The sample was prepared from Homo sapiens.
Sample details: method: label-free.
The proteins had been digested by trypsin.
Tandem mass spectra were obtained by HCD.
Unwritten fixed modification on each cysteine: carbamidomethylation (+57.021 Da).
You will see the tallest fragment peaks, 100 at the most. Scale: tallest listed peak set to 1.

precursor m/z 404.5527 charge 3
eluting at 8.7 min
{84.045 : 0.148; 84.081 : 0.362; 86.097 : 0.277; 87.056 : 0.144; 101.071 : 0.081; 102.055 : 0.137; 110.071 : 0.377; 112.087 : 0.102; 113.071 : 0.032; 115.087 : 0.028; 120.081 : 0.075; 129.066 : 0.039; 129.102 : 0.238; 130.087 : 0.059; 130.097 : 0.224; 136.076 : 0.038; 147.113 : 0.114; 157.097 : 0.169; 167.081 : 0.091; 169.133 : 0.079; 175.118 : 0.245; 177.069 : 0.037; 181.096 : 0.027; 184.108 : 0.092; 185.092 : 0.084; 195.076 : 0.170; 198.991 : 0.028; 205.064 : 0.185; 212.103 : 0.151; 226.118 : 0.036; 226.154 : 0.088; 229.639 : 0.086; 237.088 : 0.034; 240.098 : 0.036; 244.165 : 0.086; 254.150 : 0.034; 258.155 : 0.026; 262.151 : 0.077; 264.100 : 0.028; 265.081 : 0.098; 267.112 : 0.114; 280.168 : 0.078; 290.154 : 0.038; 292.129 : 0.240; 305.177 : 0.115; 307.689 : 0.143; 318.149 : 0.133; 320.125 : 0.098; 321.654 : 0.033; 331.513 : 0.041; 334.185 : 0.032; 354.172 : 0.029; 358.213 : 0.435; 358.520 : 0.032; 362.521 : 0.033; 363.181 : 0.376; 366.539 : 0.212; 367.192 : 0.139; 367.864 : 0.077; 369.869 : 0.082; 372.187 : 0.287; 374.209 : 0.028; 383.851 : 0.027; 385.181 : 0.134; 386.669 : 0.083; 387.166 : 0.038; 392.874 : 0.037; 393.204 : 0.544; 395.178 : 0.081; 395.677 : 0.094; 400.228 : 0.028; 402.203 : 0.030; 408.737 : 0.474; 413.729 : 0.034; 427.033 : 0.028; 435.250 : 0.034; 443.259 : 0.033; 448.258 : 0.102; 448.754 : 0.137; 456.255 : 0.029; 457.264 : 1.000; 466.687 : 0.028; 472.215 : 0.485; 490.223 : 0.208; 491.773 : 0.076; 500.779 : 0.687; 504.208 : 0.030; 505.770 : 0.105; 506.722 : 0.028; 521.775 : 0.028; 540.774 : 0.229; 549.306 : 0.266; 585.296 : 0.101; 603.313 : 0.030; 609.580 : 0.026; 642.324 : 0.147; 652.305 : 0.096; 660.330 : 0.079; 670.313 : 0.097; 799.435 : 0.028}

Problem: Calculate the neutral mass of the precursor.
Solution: 1210.636 Da. Working: subtract the proton mass 1.00728 from the m/z, then multiply by 3.

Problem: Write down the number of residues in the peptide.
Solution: Peptide length = 11 residues.

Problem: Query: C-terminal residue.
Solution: It is arginine (R).

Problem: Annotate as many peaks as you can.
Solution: y1 175.12; y2 262.15; y4²⁺ 229.64; y5²⁺ 307.69; y6²⁺ 358.21; y7²⁺ 408.74; y8²⁺ 457.26; y8³⁺ 305.18; y9²⁺ 500.78; y10²⁺ 549.31; y10³⁺ 366.54; b2 212.10; y7-NH3 799.44; y7-NH3²⁺ 400.23; y8-H2O²⁺ 448.26; y8-NH3²⁺ 448.75; y9-H2O²⁺ 491.77; b2-NH3 195.08; a1 87.06; a2 184.11; int. PTTR 456.26; Imm-R-NH3 112.09

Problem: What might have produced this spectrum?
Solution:
1. NPSPTTRPVSR, very high